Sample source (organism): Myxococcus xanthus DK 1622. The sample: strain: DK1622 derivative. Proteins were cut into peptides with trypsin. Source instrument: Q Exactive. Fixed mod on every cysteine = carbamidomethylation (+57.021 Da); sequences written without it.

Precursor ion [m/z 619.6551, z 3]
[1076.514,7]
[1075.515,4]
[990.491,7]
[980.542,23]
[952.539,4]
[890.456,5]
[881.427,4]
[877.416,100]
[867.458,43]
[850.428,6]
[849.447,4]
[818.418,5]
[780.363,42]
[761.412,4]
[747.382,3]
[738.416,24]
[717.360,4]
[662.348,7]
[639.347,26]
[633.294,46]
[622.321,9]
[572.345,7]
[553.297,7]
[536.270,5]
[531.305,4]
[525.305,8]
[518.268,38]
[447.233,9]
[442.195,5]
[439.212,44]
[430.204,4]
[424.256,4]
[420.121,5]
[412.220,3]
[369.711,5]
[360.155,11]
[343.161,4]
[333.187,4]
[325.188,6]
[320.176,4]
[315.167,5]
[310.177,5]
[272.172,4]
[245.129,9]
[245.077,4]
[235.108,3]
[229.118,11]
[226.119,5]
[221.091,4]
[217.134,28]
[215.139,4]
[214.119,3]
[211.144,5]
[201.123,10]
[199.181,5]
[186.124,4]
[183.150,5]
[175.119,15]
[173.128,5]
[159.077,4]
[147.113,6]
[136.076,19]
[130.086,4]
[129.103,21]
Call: KGEPLNVELPFDANTGR
Confidence: very high
PTMs: none; Chemical formula: C81H129N23O27; Calculated monoisotopic mass: 1855.9428 Da; Precursor mass error: +0.3 ppm; Bonds covered: 14 of 16; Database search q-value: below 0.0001; Protein match: Esterase (MXAN_4392, Q1D458); Protein positions: 228-244; Measured neutral mass: 1855.943 Da; Residues the ladder does not order: K1-G2, T15-G16
Explained peaks: 175.119 is y_1, 333.187 is y_3, 447.233 is y_4, 518.268 is y_5, 633.294 is y_6, 780.363 is y_7, 877.416 is y_8, 439.212 is y_8(2+), 186.124 is b_2, 315.167 is b_3, 412.220 is b_4, 525.305 is b_5, 639.347 is b_6, 320.176 is b_6(2+), 738.416 is b_7, 369.711 is b_7(2+), 867.458 is b_8, 980.542 is b_9, 430.204 is y_4-17, 622.321 is b_6-17, 849.447 is b_8-18, 850.428 is b_8-17, 159.077 is internal TG, 183.150 is internal PL-28, 201.123 is internal VE-28, 211.144 is internal PL, 214.119 is internal NV, 217.134 is internal PF-28, 229.118 is internal VE, 245.129 is internal PF, 325.188 is internal PLN, 343.161 is internal NVE, 360.155 is internal PFD, 424.256 is internal PLNV, 553.297 is internal PLNVE